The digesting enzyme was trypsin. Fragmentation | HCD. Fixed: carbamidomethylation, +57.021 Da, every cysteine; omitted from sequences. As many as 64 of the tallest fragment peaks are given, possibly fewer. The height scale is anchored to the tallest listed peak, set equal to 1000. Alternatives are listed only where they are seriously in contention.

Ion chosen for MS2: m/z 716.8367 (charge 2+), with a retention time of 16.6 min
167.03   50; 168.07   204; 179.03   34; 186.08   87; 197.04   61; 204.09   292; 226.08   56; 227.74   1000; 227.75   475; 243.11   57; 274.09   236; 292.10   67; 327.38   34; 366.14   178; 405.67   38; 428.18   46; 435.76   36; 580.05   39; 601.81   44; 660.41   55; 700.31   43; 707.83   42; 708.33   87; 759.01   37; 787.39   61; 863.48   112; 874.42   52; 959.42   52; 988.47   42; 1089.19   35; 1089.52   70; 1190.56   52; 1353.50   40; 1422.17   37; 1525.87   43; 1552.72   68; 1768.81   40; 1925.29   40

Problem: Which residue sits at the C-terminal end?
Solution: Residue: lysine (K).

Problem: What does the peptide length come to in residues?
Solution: Length: 13 residues.

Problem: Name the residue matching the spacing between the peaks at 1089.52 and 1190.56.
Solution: Gap: 101.04 | Match: threonine (T) | Residue mass: 101.05

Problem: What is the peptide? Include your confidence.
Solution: NQTTNSPTDNVNK
Posterior probability: 0.99
Other possibilities: nothing close

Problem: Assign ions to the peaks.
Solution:
| m/z | ion |
|---|---|
| 1089.52 | y10 |
| 787.39 | y7 |
| 243.11 | b2 |
| 226.08 | b2-17 |
| 874.42 | y8 |
| 1190.56 | y11 |
| 428.18 | b4-17 |
| 707.83 | precursor-18^2 |
| 988.47 | y9 |